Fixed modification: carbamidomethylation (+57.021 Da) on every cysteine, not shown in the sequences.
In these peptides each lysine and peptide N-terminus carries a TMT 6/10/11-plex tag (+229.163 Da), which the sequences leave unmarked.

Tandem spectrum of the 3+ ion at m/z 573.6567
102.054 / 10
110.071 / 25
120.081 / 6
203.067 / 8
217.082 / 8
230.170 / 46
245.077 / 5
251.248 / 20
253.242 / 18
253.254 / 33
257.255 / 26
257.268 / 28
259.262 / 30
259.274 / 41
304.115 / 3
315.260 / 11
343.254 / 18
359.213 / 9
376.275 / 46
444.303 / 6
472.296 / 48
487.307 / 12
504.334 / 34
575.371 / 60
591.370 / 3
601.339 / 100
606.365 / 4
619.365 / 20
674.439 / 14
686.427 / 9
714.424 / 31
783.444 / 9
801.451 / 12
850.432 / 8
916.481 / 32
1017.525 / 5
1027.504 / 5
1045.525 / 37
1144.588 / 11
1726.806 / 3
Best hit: LEEISN[Deamidated]EVAQK, 99%
Modified residues: deamidation on N6; Mass error: -1.2 ppm; Bond coverage: 10 of 10; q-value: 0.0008; Source protein: Vitellogenin (MGAL_10B083961, A0A8B6F3S5); Location: 1678-1688; Species: Mytilus galloprovincialis; Measured neutral mass: 1717.948 Da
Assignments: 376.275 -> y1, 504.334 -> y2, 575.371 -> y3, 674.439 -> y4, 343.254 -> b1, 472.296 -> b2, 601.339 -> b3, 714.424 -> b4, 801.451 -> b5, 916.481 -> b6, 1045.525 -> b7, 1144.588 -> b8, 487.307 -> y2-NH3, 783.444 -> b5-H2O, 1027.504 -> b7-H2O, 315.260 -> a1, 444.303 -> a2, 686.427 -> a4, 1017.525 -> a7, 203.067 -> int SN[Deamidated], 217.082 -> int N[Deamidated]E-CO, 245.077 -> int N[Deamidated]E, 102.054 -> immonium E, 230.170 -> tag ion

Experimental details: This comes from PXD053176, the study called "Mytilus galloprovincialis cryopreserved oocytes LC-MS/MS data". Sample from Mytilus galloprovincialis. Conditions of this sample: material: oocytes; multiplexed conditions: seawater control, DMSO 1.5 M, ethylene glycol 1.5 M, each cryoprotectant with flash freezing or monitored slow freezing; fraction: 3. Protein cleavage by trypsin. MS/MS acquired on LTQ Orbitrap Elite.